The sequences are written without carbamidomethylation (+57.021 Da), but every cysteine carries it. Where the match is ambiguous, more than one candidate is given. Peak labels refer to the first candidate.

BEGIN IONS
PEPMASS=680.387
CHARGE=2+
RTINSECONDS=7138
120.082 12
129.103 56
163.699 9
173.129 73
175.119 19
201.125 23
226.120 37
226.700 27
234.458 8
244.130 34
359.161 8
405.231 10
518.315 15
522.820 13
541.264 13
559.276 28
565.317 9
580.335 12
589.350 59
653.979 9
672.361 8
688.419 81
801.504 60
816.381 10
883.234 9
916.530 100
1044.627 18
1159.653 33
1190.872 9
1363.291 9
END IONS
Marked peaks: 916.530 (y8); 688.419 (y6); 173.129 (a2); 801.504 (y7); 589.350 (y5); 244.130 (DK internal); 1159.653 (y10); 559.276 (b5); 201.125 (b2); 175.119 (y1); 1044.627 (y9); 518.315 (y4); 522.820 (y9²⁺); 541.264 (b5-H2O); 580.335 (y10²⁺); 405.231 (y3); 672.361 (b6)
Possible sequences:
1) SLDKDIVALMVR - 99%
Molecular formula: C59H106N16O18S; Bond coverage: 9 of 11; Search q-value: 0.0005; Species: Homo sapiens; Peptide ends: one end was not made by the enzyme; Stretches of unproven order: S1-L2, M10-V11

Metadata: Species: Homo sapiens. The sample: strain: HEK293T; material: nuclear extract; extract: pull-down with biotinylated G4-containing core promoter DNA; treatment: TMPyP4; dose: 20 µM. Cleaved with trypsin. Spectra were acquired by HCD fragmentation; the instrument was Orbitrap Exploris 480.